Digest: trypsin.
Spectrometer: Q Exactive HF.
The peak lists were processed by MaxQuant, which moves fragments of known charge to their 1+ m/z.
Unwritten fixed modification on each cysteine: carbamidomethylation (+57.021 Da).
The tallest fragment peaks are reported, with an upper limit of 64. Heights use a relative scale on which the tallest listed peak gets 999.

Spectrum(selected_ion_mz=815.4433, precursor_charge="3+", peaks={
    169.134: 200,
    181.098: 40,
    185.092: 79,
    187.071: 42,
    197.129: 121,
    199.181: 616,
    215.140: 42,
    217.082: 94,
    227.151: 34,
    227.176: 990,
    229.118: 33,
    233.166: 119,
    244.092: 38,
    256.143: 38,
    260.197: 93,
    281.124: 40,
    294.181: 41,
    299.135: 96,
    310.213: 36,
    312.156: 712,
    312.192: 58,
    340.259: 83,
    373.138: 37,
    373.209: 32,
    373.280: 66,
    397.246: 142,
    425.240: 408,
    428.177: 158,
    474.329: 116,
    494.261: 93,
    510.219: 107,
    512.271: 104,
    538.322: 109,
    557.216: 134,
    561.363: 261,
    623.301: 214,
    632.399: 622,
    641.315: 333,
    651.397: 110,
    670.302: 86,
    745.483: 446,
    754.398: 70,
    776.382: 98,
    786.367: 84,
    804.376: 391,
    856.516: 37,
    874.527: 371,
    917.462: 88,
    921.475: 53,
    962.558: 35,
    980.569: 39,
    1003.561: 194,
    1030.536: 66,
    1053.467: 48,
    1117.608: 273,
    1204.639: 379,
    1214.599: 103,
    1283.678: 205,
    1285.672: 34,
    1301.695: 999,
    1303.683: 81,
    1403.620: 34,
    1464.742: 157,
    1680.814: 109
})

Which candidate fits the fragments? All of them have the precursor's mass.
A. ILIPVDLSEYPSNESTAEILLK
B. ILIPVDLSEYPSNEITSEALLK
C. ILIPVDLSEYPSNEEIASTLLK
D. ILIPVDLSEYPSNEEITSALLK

The answer is C, ILIPVDLSEYPSNEEIASTLLK. Matched b and y ions: 13 for A, 13 for B, 17 for C and 15 for D.

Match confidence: 0.99
What each peak is:
169.134	internal PV-CO
185.092	internal PS
197.129	internal PV
199.181	a2
215.140	internal TL
217.082	internal SE
227.176	b2
229.118	internal DL
244.092	internal NE
260.197	y2
281.124	internal PSN-H2O
299.135	internal PSN
310.213	internal IPV
312.156	internal PVD
340.259	b3
373.138	internal NEE
373.209	internal IAST
373.280	y3
425.240	internal IPVD
428.177	internal PSNE
474.329	y4
512.271	internal PVDLS
557.216	internal PSNEE
561.363	y5
632.399	y6
641.315	internal PVDLSE
651.397	b6
670.302	internal PSNEEI
745.483	y7
856.516	y8-H2O
874.527	y8
962.558	b9-H2O
980.569	b9
1003.561	y9
1117.608	y10
1204.639	y11
1283.678	y12-H2O
1301.695	y12
1464.742	y13
1680.814	y15